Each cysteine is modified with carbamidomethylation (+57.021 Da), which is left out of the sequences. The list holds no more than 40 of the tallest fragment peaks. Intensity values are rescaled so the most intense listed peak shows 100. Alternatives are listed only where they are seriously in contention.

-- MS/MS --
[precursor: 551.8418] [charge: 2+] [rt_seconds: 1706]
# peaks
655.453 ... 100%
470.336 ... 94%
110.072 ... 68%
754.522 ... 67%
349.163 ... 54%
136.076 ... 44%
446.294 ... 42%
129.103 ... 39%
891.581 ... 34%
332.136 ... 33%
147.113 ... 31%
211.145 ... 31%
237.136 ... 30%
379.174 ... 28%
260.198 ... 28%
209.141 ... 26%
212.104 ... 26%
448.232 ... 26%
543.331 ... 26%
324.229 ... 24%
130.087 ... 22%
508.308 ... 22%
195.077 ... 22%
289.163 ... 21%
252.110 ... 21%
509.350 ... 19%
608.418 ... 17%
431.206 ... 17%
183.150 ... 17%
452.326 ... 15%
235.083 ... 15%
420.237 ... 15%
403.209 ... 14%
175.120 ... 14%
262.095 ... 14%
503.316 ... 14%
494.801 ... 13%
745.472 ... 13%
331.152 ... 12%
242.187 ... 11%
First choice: PNHVGKPLLK
Assignment confidence: firm
Modified residues: none
Molecular formula: C51H87N15O12
Explained intensity: 81%
Cleavages seen: 7 of 9
Protein's organism: Homo sapiens
Peak annotations:
- 655.453: y6
- 470.336: y4
- 110.072: imm. H
- 754.522: y7
- 349.163: b3
- 446.294: y8 2+
- 129.103: y1-H2O
- 891.581: y8
- 332.136: b3-NH3
- 147.113: y1
- 211.145: int PL
- 237.136: int HV
- 260.198: y2
- 209.141: int HV-CO
- 212.104: b2
- 448.232: b4
- 543.331: parent-NH3 2+
- 324.229: int PLL
- 130.087: y1-NH3
- 195.077: b2-NH3
- 252.110: int NH
- 431.206: b4-NH3
- 183.150: int PL-CO
- 452.326: y4-H2O
- 420.237: a4
- 503.316: y9 2+
- 494.801: y9-NH3 2+
- 331.152: b3-H2O
- 242.187: y2-H2O

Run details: Species of origin: Homo sapiens. Precursors were fragmented using HCD.